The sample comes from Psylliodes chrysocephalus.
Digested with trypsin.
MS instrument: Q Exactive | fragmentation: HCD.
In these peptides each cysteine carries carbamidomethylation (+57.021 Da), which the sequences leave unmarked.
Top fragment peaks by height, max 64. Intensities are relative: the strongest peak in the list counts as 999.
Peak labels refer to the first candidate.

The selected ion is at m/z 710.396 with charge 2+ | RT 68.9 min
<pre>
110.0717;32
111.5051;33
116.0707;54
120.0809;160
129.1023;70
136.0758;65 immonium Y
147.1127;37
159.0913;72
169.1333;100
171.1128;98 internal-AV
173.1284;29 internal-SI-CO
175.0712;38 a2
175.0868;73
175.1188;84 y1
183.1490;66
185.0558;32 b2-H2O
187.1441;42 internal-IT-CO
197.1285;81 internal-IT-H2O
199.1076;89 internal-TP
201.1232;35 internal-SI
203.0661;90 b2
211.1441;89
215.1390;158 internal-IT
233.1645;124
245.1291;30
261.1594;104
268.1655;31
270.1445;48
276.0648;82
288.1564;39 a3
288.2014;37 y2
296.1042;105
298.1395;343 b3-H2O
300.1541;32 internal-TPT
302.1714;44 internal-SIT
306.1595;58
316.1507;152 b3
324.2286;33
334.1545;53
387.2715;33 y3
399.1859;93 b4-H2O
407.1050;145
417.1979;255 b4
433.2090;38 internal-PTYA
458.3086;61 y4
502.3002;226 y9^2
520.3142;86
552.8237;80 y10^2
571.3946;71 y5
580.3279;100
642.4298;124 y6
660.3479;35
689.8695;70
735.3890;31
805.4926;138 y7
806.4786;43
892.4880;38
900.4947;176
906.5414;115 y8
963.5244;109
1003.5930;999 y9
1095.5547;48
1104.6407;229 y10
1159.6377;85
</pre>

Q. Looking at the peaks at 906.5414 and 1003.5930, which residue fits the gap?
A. Observed 97.0516, residue mass 97.0528, matched to proline (P).

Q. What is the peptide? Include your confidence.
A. DSITPTYALAVLR (prob. 0.99)

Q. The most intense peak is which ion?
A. Ion: y9. m/z: 1003.5930. Corresponds to the last 9 residues (PTYALAVLR), charge 1+.